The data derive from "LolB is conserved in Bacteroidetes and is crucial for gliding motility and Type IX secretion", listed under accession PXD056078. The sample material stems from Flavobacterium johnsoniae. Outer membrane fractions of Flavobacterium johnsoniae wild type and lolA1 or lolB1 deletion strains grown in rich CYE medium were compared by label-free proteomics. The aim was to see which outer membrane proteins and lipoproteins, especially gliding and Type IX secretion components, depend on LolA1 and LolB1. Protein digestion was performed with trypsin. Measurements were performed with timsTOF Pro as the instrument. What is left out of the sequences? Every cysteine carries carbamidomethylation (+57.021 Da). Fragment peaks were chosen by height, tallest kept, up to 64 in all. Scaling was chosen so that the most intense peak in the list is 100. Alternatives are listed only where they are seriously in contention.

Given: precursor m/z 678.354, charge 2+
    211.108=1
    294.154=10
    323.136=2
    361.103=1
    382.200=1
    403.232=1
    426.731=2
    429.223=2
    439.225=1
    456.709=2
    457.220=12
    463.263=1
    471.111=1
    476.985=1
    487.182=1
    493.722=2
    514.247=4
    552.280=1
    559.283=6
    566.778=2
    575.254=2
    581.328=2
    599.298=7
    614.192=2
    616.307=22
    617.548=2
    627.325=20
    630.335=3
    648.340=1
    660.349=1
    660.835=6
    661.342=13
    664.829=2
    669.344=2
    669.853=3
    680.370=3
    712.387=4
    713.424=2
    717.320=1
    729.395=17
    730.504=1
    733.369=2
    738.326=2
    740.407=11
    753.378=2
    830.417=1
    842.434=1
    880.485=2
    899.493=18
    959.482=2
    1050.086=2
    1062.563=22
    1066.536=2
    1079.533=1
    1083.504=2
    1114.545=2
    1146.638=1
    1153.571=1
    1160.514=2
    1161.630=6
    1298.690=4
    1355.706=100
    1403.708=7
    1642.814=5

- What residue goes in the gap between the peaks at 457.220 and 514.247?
  The step is 57.027; glycine (G) has residue mass 57.021 and matches it.

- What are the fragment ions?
    559.283 y6
  616.307 y7 +G
  729.395 y8 +L
  899.493 y10 +GI
  1062.563 y11 +Y
  1161.630 y12 +V
  581.328 y12++
  1298.690 y13 +H
  294.154 b3 +GHV
  457.220 b4 +Y
  514.247 b5 +G
  627.325 b6 +I
  740.407 b7 +L
  429.223 a4
  669.344 p-H2O++
  669.853 p-NH3++
  1355.706 p

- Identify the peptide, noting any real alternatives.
  1. GHVYGILGPNGSGK | 99%